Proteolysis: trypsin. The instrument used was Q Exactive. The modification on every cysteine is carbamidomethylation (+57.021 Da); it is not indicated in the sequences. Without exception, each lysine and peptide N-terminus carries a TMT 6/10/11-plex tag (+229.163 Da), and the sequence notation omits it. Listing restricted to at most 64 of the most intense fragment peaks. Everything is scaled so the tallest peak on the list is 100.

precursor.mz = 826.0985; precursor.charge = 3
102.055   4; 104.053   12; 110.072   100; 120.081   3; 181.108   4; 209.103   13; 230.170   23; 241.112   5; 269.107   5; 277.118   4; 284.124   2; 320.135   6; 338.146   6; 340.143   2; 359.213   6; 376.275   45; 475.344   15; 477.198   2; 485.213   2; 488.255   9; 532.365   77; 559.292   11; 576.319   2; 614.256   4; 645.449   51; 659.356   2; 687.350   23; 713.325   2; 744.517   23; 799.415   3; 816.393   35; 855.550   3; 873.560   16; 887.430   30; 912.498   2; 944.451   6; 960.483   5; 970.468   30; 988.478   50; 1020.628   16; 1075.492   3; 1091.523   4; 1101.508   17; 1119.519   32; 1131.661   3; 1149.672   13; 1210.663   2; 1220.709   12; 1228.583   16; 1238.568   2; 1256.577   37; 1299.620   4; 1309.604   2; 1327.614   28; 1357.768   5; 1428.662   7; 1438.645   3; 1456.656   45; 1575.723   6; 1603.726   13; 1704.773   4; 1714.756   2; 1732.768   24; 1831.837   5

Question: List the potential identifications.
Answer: EEAQEATMHAEFEVLGVK
Posterior probability: 99%
Also possible: none

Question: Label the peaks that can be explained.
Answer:
376.275	y1
475.344	y2
532.365	y3
645.449	y4
744.517	y5
873.560	y6
1020.628	y7
1149.672	y8
1220.709	y9
1357.768	y10
359.213	b1
488.255	b2
559.292	b3
687.350	b4
816.393	b5
887.430	b6
988.478	b7
1119.519	b8
1256.577	b9
1327.614	b10
1456.656	b11
1603.726	b12
1732.768	b13
1831.837	b14
855.550	y6-H2O
1131.661	y8-H2O
970.468	b7-H2O
1101.508	b8-H2O
1238.568	b9-H2O
1309.604	b10-H2O
1438.645	b11-H2O
1714.756	b13-H2O
659.356	a4
960.483	a7
1091.523	a8
1228.583	a9
1299.620	a10
1428.662	a11
1575.723	a12
1704.773	a13
181.108	internal HA-CO
209.103	internal HA
241.112	internal MH-CO
269.107	internal MH
277.118	internal EF
320.135	internal HAE-H2O
338.146	internal HAE
340.143	internal MHA
477.198	internal AEFE
485.213	internal HAEF
102.055	imm. E
104.053	imm. M
110.072	imm. H
120.081	imm. F
230.170	cleaved tag